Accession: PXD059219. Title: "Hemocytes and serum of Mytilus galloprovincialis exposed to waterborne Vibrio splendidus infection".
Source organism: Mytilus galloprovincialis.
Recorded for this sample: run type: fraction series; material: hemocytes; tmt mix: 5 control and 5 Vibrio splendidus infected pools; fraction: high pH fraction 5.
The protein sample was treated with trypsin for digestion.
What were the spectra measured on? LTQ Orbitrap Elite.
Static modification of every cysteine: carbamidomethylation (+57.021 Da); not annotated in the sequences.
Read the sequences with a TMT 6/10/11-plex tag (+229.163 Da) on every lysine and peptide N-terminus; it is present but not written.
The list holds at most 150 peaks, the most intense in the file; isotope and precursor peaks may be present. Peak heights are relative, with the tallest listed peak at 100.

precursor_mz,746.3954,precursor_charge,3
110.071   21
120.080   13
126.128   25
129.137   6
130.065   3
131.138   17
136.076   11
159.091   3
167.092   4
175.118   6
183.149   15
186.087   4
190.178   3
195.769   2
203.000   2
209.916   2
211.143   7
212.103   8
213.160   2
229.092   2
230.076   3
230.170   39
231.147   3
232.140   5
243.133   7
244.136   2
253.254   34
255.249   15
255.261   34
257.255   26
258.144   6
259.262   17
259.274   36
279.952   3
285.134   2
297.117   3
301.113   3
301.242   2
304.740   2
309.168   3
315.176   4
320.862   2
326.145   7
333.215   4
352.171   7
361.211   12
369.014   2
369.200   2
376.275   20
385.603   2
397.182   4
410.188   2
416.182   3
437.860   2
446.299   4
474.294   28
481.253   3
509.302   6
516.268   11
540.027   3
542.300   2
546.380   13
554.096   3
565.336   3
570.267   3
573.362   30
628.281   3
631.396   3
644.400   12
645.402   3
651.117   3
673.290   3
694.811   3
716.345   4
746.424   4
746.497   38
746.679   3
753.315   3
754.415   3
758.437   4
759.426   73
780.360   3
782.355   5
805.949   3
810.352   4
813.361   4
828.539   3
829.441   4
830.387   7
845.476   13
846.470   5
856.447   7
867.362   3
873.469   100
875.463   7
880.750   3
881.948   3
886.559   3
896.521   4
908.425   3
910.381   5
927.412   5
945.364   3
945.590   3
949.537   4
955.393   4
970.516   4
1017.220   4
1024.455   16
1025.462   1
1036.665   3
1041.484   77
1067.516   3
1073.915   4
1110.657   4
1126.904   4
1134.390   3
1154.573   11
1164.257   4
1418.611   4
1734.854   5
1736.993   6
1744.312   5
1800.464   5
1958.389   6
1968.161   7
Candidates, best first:
1. MIVADNPIIPNNAEFHGR (very strong, 99%)
Modifications: only the fixed ones | Chemical formula: C96[13C]4H158N27[15N]O28S | Calculated mass: 2236.1626 Da | Share of listed intensity explained: 56% | Bond coverage: 15 of 17 | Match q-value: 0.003 | From protein: dihydropyrimidinase (MGAL_10B083983, A0A8B6H9E3) | Taxon: Mytilus galloprovincialis | Residues the ladder does not order: P10-N11, A13-E14
Interpreted peaks:
mz,ion
175.118,y1
232.140,y2
369.200,y3
516.268,y4
716.345,y6
830.387,y7
1041.484,y9
1154.573,y10
361.211,b1
474.294,b2
573.362,b3
644.400,b4
759.426,b5
873.469,b6
970.516,b7
352.171,y3-NH3
628.281,y5-NH3
813.361,y7-NH3
927.412,y8-NH3
1024.455,y9-NH3
856.447,b6-NH3
333.215,a1
446.299,a2
845.476,a6
183.149,int. PI-CO
186.087,int. NA
211.143,int. PI
212.103,int. NP
213.160,int. IV
229.092,int. NN
230.076,int. DN
285.134,int. FH
301.113,int. ADN
326.145,int. PNN
397.182,int. PNNA
673.290,int. PNNAEF
110.071,immonium H
120.080,immonium F
230.170,whole tag
126.128,reporter ion
129.137,reporter ion
131.138,reporter ion
645.402,b4 iso1
1025.462,y9-NH3 iso1